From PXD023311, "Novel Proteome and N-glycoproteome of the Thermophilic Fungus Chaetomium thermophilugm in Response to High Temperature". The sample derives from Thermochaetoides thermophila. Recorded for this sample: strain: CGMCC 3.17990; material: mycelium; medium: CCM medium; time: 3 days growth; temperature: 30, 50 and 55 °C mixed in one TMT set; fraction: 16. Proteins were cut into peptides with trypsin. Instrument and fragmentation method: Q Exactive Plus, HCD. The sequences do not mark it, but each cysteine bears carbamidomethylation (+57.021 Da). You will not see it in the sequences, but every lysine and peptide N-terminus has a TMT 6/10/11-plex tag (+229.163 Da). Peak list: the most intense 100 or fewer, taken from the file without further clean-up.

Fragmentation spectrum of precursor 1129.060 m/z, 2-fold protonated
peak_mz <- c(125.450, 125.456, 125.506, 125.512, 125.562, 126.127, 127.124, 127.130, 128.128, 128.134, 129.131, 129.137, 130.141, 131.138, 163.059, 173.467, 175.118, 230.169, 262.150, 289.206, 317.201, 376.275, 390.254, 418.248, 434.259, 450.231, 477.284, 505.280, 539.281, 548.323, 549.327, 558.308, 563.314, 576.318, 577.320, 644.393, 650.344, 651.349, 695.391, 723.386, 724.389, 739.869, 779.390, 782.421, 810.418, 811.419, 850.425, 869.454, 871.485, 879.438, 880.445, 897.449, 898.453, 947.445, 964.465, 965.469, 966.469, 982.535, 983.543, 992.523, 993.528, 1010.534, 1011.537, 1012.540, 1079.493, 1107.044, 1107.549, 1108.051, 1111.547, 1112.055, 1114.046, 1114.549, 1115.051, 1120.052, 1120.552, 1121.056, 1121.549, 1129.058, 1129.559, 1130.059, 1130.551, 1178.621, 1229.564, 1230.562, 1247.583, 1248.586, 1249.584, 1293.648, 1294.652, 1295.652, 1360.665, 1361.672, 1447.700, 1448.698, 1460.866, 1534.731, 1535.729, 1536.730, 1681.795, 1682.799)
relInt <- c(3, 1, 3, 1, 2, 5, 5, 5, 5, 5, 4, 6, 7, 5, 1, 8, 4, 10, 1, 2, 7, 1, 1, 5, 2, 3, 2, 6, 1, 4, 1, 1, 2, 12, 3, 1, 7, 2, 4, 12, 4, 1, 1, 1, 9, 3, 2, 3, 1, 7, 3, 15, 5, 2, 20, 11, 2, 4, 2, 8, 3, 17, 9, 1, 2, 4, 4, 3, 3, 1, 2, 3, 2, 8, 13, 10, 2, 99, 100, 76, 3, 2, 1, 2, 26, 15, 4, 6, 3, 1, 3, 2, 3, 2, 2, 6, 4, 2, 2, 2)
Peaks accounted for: 126.127 is tag reporter; 127.124 is tag reporter; 127.130 is tag reporter; 128.128 is tag reporter; 128.134 is tag reporter; 129.131 is tag reporter; 129.137 is tag reporter; 130.141 is tag reporter; 131.138 is tag reporter; 175.118 is y1; 230.169 is cleaved tag; 262.150 is y2; 289.206 is a1; 317.201 is b1; 390.254 is a2; 418.248 is b2; 450.231 is y4; 477.284 is a3; 505.280 is b3; 548.323 is a4; 549.327 is a4 13C; 558.308 is b4-H2O; 563.314 is y5; 576.318 is b4; 577.320 is b4 13C; 650.344 is y6; 651.349 is y6 13C; 695.391 is a5; 723.386 is b5; 724.389 is b5 13C; 779.390 is y7; 782.421 is a6; 810.418 is b6; 811.419 is b6 13C; 850.425 is y8; 869.454 is a7; 879.438 is b7-H2O; 880.445 is b7-H2O 13C; 897.449 is b7; 898.453 is b7 13C; 947.445 is y9-NH3; 964.465 is y9; 965.469 is y9 13C; 966.469 is y9 13C2; 982.535 is a8; 983.543 is a8 13C; 992.523 is b8-H2O; 993.528 is b8-H2O 13C; 1010.534 is b8; 1011.537 is b8 13C; 1012.540 is b8 13C2; 1079.493 is y10; 1120.052 is prec-H2O++; 1120.552 is prec-NH3++; 1121.056 is prec-NH3++ 13C; 1121.549 is prec-NH3++ 13C2; 1129.058 is prec++; 1129.559 is prec++ 13C; 1130.059 is prec++ 13C2; 1178.621 is b10; 1229.564 is y12-H2O; 1230.562 is y12-NH3; 1247.583 is y12; 1248.586 is y12 13C; 1249.584 is y12 13C2; 1293.648 is b11; 1294.652 is b11 13C; 1295.652 is b11 13C2; 1360.665 is y13; 1361.672 is y13 13C; 1447.700 is y14; 1448.698 is y14 13C; 1534.731 is y15; 1535.729 is y15 13C; 1536.730 is y15 13C2; 1681.795 is y16; 1682.799 is y16 13C
Likeliest peptide: STSAFSSLPADNAESLSTSR - confident
Molecular formula: C91[13C]4H154N25[15N]O37
Explained intensity: 92%
Backbone bonds with an ion: 17 of 19
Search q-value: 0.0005
Source protein: Putative calcium ion binding protein (CTHT_0015240, G0S1Y0)
Order not fixed by the main ion series: P9-A10, S17-T18